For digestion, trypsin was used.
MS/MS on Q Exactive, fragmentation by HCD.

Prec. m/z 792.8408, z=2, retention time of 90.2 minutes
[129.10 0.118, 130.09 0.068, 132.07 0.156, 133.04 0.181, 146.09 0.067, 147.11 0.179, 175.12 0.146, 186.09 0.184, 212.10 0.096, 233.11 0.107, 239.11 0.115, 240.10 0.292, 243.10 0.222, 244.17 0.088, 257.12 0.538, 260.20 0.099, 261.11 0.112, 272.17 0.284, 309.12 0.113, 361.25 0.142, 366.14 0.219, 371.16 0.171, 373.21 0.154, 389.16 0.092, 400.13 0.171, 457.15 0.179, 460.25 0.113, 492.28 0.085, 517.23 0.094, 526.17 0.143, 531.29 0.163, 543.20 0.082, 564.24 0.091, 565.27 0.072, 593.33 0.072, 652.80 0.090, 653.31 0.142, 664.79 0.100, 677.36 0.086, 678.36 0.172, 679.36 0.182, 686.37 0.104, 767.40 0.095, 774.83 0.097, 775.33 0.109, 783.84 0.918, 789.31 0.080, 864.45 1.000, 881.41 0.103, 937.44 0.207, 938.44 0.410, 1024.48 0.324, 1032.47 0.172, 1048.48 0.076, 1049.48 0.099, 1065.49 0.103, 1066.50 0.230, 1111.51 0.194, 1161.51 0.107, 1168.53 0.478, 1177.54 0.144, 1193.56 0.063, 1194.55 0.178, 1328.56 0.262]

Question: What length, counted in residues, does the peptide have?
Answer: Residue count: 15.

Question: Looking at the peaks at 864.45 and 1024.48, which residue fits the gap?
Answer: The match is cysteine (C) with carbamidomethylation: gap 160.03, residue mass 160.03.

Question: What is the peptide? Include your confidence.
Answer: QGAC(cam)GSC(cam)PSSTMTLK
Posterior probability: 90%

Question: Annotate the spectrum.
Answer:
mz,ion
147.11,y1
260.20,y2
361.25,y3
492.28,y4
593.33,y5
767.40,y7
864.45,y8
1024.48,y9
1111.51,y10
1168.53,y11
1328.56,y12
664.79,y12 2+
186.09,b2
257.12,b3
129.10,y1-H2O
130.09,y1-NH3
239.11,b3-H2O
240.10,b3-NH3
400.13,b4-NH3
457.15,b5-NH3
543.20,b6-H2O
783.84,precursor-H2O 2+
133.04,imm. C(cam)